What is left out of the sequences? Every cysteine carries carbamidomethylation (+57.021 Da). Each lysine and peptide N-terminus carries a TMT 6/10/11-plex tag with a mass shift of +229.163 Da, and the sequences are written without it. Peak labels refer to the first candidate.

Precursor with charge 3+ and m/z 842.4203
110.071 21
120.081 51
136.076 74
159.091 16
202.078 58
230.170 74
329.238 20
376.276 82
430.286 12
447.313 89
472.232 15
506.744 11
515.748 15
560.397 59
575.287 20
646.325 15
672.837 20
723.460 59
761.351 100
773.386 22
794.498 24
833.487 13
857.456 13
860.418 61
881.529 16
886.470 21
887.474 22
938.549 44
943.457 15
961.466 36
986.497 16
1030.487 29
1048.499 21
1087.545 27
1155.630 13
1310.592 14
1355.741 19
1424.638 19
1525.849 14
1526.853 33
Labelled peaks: imm. F (120.08), imm. Y (136.08), tag ion (230.17), y1 (376.28), y2-NH3 (430.29), y2 (447.31), y3 (560.40), b3 (575.29), b4 (646.33), y4 (723.46), b5 (761.35), y5 (794.50), b6 (860.42), y6 (881.53), y7 (938.55), b7-H2O (943.46), b7 (961.47), b8-H2O (1030.49), b8 (1048.50), b10 (1310.59), b12 (1424.64)
Likeliest peptide: Q(deam)TDADVTSFDGGYGSAYLAK
Conf.: 98%
Could also be: none in contention
Modified residues: deamidation on Q1
Monoisotopic mass: 2524.2375 Da
Error: +0.6 ppm
Explained intensity: 70%
Bond coverage: 15 of 19

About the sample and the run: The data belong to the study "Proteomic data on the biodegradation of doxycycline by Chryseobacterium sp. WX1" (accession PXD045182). The sample is from Chryseobacterium sp. P567. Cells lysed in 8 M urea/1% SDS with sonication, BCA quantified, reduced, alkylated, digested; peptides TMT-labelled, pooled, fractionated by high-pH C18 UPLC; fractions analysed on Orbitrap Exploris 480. The sample: strain: WX1; material: cells; time: 24 h; medium: doxycycline degradation medium. Digestion was done with trypsin. Mass spectrometer: Orbitrap Exploris 480. Fragmentation method: HCD.